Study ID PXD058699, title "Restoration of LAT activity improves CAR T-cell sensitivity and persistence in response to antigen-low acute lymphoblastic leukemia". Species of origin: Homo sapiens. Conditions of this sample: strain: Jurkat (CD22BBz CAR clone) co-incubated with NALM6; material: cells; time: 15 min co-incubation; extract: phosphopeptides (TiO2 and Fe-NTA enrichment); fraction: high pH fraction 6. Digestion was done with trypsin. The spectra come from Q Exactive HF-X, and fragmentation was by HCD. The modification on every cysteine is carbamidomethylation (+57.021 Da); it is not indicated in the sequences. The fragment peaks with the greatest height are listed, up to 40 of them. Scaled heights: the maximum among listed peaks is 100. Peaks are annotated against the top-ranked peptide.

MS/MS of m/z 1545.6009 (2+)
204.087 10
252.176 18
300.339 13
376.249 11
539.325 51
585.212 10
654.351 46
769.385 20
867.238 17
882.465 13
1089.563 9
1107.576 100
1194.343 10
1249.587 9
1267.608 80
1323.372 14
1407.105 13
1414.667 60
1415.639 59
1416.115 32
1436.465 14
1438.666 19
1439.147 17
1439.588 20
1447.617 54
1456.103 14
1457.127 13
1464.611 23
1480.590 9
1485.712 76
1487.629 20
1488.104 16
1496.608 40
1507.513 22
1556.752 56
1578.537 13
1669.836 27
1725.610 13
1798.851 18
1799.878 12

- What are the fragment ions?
  252.176 y2, 539.325 y5, 654.351 y6, 769.385 y7, 882.465 y8, 1107.576 y10, 1267.608 y11, 1414.667 y12, 1485.712 y13, 1556.752 y14, 1669.836 y15, 585.212 b5, 867.238 b7, 1089.563 y10-H2O, 1249.587 y11-H2O, 1194.343 b10-H3PO4, 1323.372 b11-H3PO4, 1436.465 b12-H3PO4, 1507.513 b13-H3PO4, 1578.537 b14-H3PO4, 1725.610 b15-H3PO4, 1496.608 p-H3PO4²⁺

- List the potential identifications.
    AM(ox)DNHS(ph)DS(ph)EEELAAFCPQLDDSTVAR(+6) (0.99)